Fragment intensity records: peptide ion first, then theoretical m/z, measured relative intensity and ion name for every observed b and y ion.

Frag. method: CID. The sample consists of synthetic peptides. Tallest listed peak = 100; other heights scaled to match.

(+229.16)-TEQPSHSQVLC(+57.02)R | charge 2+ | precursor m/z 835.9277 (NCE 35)
331.2179|10 (b1)
335.1496|2 (y2)
448.2337|7 (y3)
455.2350|1 (b6++)
460.2605|49 (b2)
493.7455|10 (y8++)
498.7510|3 (b7++)
542.2719|3 (y9++)
547.3021|6 (y4)
562.7803|15 (b8++)
588.3190|64 (b3)
606.3011|1 (y10++)
612.3145|28 (b9++)
668.8566|12 (b10++)
670.8224|2 (y11++)
675.3607|7 (y5)
685.3718|4 (b4)
748.8719|6 (b11++)
762.3927|19 (y6)
772.4039|18 (b5)
899.4516|11 (y7)
909.4628|13 (b6)
986.4836|10 (y8)
996.4948|5 (b7)
1083.5364|100 (y9)
1124.5533|9 (b8)
1211.5950|31 (y10)
1223.6218|9 (b9)
1336.7058|9 (b10)
1340.6376|18 (y11)
1496.7365|7 (b11)

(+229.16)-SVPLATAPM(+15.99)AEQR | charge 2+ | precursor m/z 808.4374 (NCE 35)
303.1775|9 (y2)
317.2022|27 (b1)
416.2707|64 (b2)
626.4075|9 (b4)
697.4446|18 (b5)
747.3454|9 (y6)
798.4922|18 (b6)
869.5294|18 (b7)
919.4302|9 (y8)
990.4673|9 (y9)
1200.6041|100 (y11)
1313.6973|9 (b11)

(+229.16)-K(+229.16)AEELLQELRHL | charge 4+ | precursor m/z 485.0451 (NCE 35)
269.1608|9 (y2)
269.6766|3 (y4++)
294.2177|2 (b1++)
329.7362|2 (b2++)
334.1979|3 (y5++)
394.2575|6 (b3++)
398.2272|10 (y6++)
425.2619|10 (y3)
454.7693|5 (y7++)
458.7788|61 (b4++)
511.3113|2 (y8++)
515.3209|100 (b5++)
538.3460|20 (y4)
557.0065|34 (b10+++)
571.8629|89 (b6++)
587.4281|2 (b1)
602.6928|73 (b11+++)
635.8922|21 (b7++)
667.3886|32 (y5)
700.4135|26 (b8++)
756.9555|1 (b9++)
795.4471|18 (y6)
835.0061|3 (b10++)
908.5312|7 (y7)

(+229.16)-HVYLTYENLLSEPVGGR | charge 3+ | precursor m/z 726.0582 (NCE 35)
232.1404|1 (y2)
289.1619|4 (y3)
315.1841|2 (b3++)
351.1825|2 (y7++)
388.2303|2 (y4)
422.2499|2 (b5++)
466.2975|2 (b2)
485.2831|41 (y5)
503.7816|2 (b6++)
521.2880|3 (y10++)
568.3029|9 (b7++)
585.8093|6 (y11++)
614.3256|24 (y6)
625.3243|27 (b8++)
629.3608|6 (b3)
667.3409|8 (y12++)
681.8664|100 (b9++)
701.3577|49 (y7)
717.8648|17 (y13++)
738.4084|33 (b10++)
742.4449|5 (b4)
774.4069|4 (y14++)
781.9244|32 (b11++)
814.4418|26 (y8)
843.4926|8 (b5)
846.4457|51 (b12++)
855.9385|2 (y15++)
894.9721|3 (b13++)
905.4727|1 (y16++)
927.5258|18 (y9)
944.5063|12 (b14++)
973.0171|2 (b15++)
1001.5278|16 (b16++)
1006.5559|2 (b6)
1041.5687|5 (y10)
1135.5985|3 (b7)

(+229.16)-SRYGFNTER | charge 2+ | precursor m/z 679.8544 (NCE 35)
304.1616|7 (y2)
317.2022|3 (b1)
405.2092|7 (y3)
420.7319|2 (b5++)
443.7063|3 (y7++)
473.3033|14 (b2)
477.7534|5 (b6++)
519.2521|7 (y4)
521.7569|5 (y8++)
528.2772|9 (b7++)
592.7985|66 (b8++)
636.3667|53 (b3)
666.3206|7 (y5)
693.3881|2 (b4)
723.3420|9 (y6)
840.4565|3 (b5)
886.4053|36 (y7)
954.4995|10 (b6)
1042.5065|2 (y8)
1055.5471|9 (b7)
1184.5897|100 (b8)